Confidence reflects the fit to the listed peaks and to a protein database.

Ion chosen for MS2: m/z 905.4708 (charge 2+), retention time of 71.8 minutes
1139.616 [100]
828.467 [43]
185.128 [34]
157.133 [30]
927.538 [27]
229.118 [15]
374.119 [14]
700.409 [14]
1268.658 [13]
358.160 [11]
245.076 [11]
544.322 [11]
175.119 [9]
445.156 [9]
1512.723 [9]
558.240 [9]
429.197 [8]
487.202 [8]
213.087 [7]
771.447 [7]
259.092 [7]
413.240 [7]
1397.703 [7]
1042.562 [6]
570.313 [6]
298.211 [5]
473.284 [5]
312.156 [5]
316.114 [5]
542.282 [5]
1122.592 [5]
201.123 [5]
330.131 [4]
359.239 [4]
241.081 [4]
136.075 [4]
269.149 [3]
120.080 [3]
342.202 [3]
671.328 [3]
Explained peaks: 175.119 is y1, 359.239 is y3, 473.284 is y4, 544.322 is y5, 700.409 is y7, 771.447 is y8, 828.467 is y9, 927.538 is y10, 1042.562 is y11, 1139.616 is y12, 570.313 is y12²⁺, 1268.658 is y13, 1397.703 is y14, 1512.723 is y15, 185.128 is b2, 298.211 is b3, 413.240 is b4, 542.282 is b5, 671.328 is b6, 1122.592 is y12-NH3, 157.133 is a2, 201.123 is int LD-CO, 213.087 is int PD, 229.118 is int LD, 241.081 is int EE-H2O, 245.076 is int DE, 259.092 is int EE, 312.156 is int PDV, 342.202 is int ILD, 358.160 is int LDE, 374.119 is int DEE, 487.202 is int LDEE
Interpretation: AILDEEPDVGAGVANALR, 0.99
Modified residues: none; Formula: C77H128N22O28; Calculated mass: 1808.9268 Da; Share of listed intensity explained: 91%; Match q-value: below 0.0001; Neutral mass: 1808.927 Da; Order not fixed by the main ion series: A1-I2, G12-V13, A16-L17

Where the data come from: The material is from Drosophila melanogaster. For digestion, trypsin was used. Instrument used: Q Exactive. Fragmentation used: HCD.